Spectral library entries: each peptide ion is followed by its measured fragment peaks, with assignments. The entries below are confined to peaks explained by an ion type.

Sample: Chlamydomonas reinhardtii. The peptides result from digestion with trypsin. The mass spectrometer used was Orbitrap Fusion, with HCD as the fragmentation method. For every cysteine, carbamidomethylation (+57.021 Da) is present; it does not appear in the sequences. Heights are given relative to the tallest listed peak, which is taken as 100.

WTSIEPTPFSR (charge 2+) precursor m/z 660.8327
120.081 / 12 [immonium F]
159.092 / 36 [immonium W]
288.134 / 21 [b2]
357.155 / 13 [b3-H2O]
506.270 / 19 [y4]
704.372 / 100 [y6]
833.415 / 24 [y7]
946.499 / 13 [y8]
1033.529 / 84 [y9]
1134.576 / 13 [y10]
Conf.: 0.99

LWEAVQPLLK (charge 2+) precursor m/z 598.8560
129.102 / 10 [y1-H2O]
130.086 / 9 [y1-NH3]
147.113 / 10 [y1]
159.092 / 16 [immonium W]
173.092 / 7 [internal EA-CO]
201.087 / 7 [internal EA]
272.175 / 41 [a2]
300.155 / 11 [internal EAV]
300.170 / 59 [b2]
387.166 / 7 [internal WEA]
401.214 / 14 [a3]
470.334 / 61 [y4]
500.250 / 8 [b4]
533.800 / 8 [y9-NH3^2]
581.366 / 14 [y5-NH3]
697.460 / 14 [y6]
768.498 / 47 [y7]
879.528 / 8 [y8-H2O]
897.540 / 100 [y8]
1083.618 / 10 [y9]
Conf.: 0.99

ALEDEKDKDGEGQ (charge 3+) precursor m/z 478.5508
130.050 / 17 [y1-NH3]
147.076 / 18 [y1]
157.133 / 96 [a2]
185.128 / 25 [b2]
187.071 / 15 [y2-NH3]
204.098 / 21 [y2]
503.228 / 18 [y9^2]
616.256 / 59 [y6-NH3]
625.263 / 100 [y11^2]
681.803 / 18 [y12^2]
876.410 / 12 [y8]
Conf.: 0.99

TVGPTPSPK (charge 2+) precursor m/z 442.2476
129.102 / 7 [y1-H2O]
147.113 / 5 [y1]
173.128 / 100 [a2]
201.123 / 19 [b2]
226.155 / 6 [y2-H2O]
244.165 / 6 [y2]
410.240 / 7 [y4-H2O]
428.250 / 20 [y4]
529.297 / 4 [y5]
626.351 / 9 [y6]
665.362 / 6 [y7-H2O]
683.372 / 91 [y7]
Conf.: 0.99